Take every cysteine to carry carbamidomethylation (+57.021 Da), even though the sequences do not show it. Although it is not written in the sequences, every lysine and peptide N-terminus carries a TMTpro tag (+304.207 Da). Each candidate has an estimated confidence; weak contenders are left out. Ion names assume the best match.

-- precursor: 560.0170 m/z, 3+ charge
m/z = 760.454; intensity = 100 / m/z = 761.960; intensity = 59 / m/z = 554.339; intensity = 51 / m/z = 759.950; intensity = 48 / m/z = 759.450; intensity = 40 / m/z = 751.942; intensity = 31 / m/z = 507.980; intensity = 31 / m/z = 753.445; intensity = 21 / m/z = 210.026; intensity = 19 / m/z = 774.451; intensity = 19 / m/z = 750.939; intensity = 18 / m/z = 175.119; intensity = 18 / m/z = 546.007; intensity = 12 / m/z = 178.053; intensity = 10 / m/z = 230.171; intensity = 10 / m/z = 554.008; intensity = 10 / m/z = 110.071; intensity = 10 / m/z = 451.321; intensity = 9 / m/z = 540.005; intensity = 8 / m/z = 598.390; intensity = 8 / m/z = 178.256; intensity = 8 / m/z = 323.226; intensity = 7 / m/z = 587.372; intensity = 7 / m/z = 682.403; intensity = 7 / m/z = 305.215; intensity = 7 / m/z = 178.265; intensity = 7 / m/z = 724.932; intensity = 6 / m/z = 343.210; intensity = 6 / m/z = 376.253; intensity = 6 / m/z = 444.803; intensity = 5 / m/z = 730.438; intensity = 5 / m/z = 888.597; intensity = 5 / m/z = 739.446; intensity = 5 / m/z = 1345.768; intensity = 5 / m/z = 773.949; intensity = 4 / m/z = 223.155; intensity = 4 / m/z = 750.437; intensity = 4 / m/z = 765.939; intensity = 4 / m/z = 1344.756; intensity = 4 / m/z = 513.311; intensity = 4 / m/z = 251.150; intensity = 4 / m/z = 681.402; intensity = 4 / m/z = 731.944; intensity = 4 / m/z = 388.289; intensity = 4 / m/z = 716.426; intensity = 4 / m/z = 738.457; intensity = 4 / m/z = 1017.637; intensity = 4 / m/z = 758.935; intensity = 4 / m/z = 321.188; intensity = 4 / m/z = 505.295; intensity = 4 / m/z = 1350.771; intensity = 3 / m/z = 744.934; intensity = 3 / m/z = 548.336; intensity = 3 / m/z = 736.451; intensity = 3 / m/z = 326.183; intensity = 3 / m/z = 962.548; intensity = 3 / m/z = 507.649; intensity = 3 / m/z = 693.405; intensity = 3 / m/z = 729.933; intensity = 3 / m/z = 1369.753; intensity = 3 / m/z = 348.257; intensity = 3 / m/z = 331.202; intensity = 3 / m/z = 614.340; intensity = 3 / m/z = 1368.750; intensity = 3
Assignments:
m/z 554.339: prec-NH3+++
m/z 175.119: y_1
m/z 554.008: prec-H2O+++
m/z 587.372: y_7++
m/z 305.215: tag ion
m/z 343.210: y_3
m/z 376.253: b_1
m/z 444.803: y_5++
m/z 888.597: y_5
m/z 1017.637: y_6
m/z 505.295: b_2
m/z 326.183: y_3-NH3
m/z 348.257: a_1
m/z 331.202: b_3++
Shortlist: {"AERELKPAR": "99%"}
PTMs: only the fixed ones | Theoretical neutral mass: 1677.0183 Da | Share of listed intensity explained: 18% | Bonds covered: 6 of 8 | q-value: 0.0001 | Protein: ATP synthase F(1) complex subunit gamma, mitochondrial (Atp5f1c, Q91VR2) | Position in protein: 59-67 | Observed mass: 1677.029 Da | Residues the ladder does not order: L5-K6, P7-A8

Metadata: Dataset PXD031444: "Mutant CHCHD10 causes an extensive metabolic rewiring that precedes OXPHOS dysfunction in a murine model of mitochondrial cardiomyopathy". Organism(s): Mus musculus. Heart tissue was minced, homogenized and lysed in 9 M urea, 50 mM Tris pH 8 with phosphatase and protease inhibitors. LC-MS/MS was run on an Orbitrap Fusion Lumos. The sample: material: heart. Proteolysis was carried out with trypsin. Instrument: Orbitrap Fusion Lumos (fragmentation by HCD).